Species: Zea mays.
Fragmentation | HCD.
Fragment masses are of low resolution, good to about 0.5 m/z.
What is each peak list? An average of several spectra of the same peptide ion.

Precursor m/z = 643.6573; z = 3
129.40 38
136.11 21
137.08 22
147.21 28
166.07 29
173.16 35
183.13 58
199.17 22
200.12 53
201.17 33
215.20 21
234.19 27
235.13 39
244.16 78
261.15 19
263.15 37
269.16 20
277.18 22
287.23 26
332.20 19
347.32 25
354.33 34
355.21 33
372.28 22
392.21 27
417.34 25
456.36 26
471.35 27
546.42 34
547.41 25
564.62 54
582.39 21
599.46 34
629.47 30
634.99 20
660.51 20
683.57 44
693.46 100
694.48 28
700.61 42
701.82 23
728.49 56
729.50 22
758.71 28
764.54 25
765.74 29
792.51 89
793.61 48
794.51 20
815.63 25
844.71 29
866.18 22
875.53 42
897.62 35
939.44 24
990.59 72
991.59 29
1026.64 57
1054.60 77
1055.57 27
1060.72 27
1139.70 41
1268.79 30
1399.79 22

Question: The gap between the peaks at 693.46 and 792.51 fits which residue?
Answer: Peak-to-peak difference 99.05; matches valine (V), residue mass 99.07.

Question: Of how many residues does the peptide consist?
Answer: It has 15 residues.

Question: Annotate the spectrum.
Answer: 147.21 y(1); 244.16 y(2); 347.32 b(5)(2+); 354.33 y(3)-H2O; 372.28 y(3); 417.34 b(3); 471.35 y(4); 546.42 b(4)-H2O; 582.39 y(5)-NH3; 599.46 y(5); 683.57 y(11)(2+); 693.46 b(5); 694.48 b(5)+i; 728.49 y(6); 729.50 y(6)+i; 764.54 a(6); 792.51 b(6); 793.61 b(6)+i; 875.53 y(7); 939.44 b(7); 990.59 y(8); 991.59 y(8)+i; 1054.60 b(8); 1055.57 b(8)+i

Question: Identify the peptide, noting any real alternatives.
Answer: RLM(+15.99)FEVFDFEQVQPK - almost certain

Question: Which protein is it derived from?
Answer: Ribonuclease III domain-containing protein RNC1, chloroplastic (RNC1, A6YSL1), residues 509 to 523.